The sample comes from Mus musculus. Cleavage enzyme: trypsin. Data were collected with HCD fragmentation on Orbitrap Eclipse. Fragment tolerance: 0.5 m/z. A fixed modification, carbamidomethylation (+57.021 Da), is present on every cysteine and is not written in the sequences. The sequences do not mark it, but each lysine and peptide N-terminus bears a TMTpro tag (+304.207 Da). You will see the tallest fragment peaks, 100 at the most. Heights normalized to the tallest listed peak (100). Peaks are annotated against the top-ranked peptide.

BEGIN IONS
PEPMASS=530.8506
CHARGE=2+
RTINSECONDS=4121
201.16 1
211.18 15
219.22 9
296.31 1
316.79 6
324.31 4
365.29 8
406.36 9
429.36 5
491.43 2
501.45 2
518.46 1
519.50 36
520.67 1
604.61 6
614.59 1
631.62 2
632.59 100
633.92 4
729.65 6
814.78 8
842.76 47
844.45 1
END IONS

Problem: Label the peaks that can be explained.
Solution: y4+ = 429.36; b1+ +T = 406.36; b2+ +L = 519.50; b3+ +I = 632.59; b4+ +P = 729.65; b2-H2O+ = 501.45; b3-H2O+ = 614.59; a2+ = 491.43; a3+ = 604.61; b2+ isotope = 520.67

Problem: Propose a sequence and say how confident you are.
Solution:
- TLIPVTI | 90%